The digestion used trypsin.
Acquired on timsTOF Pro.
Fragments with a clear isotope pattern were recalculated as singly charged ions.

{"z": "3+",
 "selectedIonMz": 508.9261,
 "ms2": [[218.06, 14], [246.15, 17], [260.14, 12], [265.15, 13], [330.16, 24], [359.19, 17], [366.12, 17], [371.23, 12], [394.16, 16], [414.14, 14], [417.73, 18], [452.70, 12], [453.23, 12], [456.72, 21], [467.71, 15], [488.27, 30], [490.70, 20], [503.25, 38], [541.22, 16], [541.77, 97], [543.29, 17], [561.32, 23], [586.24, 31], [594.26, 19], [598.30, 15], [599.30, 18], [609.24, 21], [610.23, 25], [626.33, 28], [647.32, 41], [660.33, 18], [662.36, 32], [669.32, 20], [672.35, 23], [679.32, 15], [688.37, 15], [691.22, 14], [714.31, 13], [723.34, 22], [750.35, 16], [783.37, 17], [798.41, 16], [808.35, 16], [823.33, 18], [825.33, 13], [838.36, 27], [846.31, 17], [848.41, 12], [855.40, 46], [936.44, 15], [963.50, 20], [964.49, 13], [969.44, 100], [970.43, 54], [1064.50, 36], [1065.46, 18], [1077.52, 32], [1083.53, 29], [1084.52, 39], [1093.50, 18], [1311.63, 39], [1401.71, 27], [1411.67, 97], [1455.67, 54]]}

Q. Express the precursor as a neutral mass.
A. The calculation (m/z − 1.00728) × 3 returns 1523.756 Da.

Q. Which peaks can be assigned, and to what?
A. y5 at 626.33 | y7 +ND at 855.40 | y8 +N at 969.44 | y9++ +I at 541.77 | y10++ +I at 598.30 | y12 +TD at 1411.67 | b3 +LTD at 330.16 | y6-H2O at 723.34 | y7-NH3 at 838.36 | y9-H2O at 1064.50 | y11-NH3++ at 647.32 | parent-NH3+++ at 503.25

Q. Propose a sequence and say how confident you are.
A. LTDIINNDHENVK (99%)